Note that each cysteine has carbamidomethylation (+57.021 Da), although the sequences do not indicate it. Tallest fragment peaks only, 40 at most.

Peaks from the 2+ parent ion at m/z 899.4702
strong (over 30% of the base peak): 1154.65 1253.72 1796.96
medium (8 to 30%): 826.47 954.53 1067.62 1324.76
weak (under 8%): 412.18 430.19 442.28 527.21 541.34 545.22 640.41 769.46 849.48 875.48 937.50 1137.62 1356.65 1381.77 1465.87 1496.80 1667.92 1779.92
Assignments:
442.28,y4
541.34,y5
640.41,y6
769.46,y7
826.47,y8
954.53,y9
1067.62,y10
1154.65,y11
1253.72,y12
1324.76,y13
1381.77,y14
1496.80,y15
545.22,b6
1356.65,b14
937.50,y9-NH3
1137.62,y11-NH3
527.21,b6-H2O
Top hit: DVSN[Deamidated]GAVSIQGEVVGPLR (near certain, 98%)
Modified residues: deamidation on N4
Monoisotopic mass: 1796.9268 Da
Taxon: Physcomitrium patens
Order not shown by the fragments: D1-S3, G15-R18

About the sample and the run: Species sampled: Physcomitrium patens. Peptides were produced with trypsin as the protease. Data were collected on LTQ Orbitrap Velos.